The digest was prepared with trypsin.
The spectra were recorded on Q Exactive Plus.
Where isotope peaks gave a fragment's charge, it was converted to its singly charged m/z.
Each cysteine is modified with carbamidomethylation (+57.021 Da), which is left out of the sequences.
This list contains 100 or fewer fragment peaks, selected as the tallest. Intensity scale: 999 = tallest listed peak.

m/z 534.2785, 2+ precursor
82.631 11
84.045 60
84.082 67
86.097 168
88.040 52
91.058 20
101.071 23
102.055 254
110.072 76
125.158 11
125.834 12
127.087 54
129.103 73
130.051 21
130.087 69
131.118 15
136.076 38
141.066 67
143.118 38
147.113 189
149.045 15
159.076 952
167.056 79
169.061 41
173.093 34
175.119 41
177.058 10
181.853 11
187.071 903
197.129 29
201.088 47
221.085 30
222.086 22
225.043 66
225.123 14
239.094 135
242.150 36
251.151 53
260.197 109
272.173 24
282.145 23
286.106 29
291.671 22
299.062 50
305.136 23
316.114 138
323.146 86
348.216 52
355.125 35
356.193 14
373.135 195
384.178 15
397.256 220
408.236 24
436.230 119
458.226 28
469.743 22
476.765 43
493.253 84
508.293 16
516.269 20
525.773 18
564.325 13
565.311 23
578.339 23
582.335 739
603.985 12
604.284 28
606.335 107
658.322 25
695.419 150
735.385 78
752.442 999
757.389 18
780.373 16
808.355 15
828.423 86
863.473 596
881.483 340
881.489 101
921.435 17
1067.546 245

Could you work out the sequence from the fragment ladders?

The precursor at m/z 534.2785, charge 2+, has a neutral mass of 1066.542 Da.

y series, C-terminal end first, starting from the mass of water plus a proton (19.018):
y1 147.113: +128.095 = K
y2 260.197: +113.084 = L/I
y3 397.256: +137.059 = H
y5 582.335: +185.079 = a gap, perhaps A + N, or G + Q
y6 695.419: +113.084 = L/I
y7 752.442: +57.023 = G
y8 881.483: +129.041 = E
From the last y ion to the intact peptide (MH+): 186.07 = a gap, perhaps W, or A + D, or E + G

b series, read from the N-terminus, beginning at a proton (1.007):
b(n) 187.071: +186.064 = a gap, perhaps W, or A + D, or E + G
b(n) 316.114: +129.043 = E
b(n) 373.135: +57.021 = G
b(n) 808.355: +435.220 = a stretch that the mass alone does not identify
b(n) 921.435: +113.080 = L/I
The gap from the last b ion to the whole peptide (MH+, less water) is 128.10, which corresponds to K

That gives <gap 186.064>EGL<gap 185.079>HLK; these steps do not settle the rest. L is written for L/I.

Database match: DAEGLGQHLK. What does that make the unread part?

DA accounts for the 186.064 gap (calc. 186.064).
GQ accounts for the 185.079 gap (calc. 185.080).
Peptide mass: 1066.541 Da (calculated).

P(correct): 0.99
Ions assigned: 84.045: imm. E-H2O, 84.082: imm. K-NH3, 86.097: imm. L/I, 88.040: a1, 101.071: imm. Q, 102.055: imm. E, 110.072: imm. H, 129.103: y1-H2O, 130.087: y1-NH3, 147.113: y1, 159.076: a2, 169.061: b2-H2O, 173.093: AE-CO internal, 187.071: b2, 201.088: AE internal, 251.151: HL internal, 260.197: y2, 291.671: y5++, 316.114: b3, 323.146: GQH internal, 348.216: y6++, 355.125: b4-H2O, 356.193: GLGQ internal, 373.135: b4, 397.256: y3, 436.230: LGQH internal, 476.765: y9++, 508.293: y4-NH3, 565.311: y5-NH3, 582.335: y5, 695.419: y6, 752.442: y7, 808.355: b8, 863.473: y8-H2O, 881.483: y8, 921.435: b9, 1067.546: prec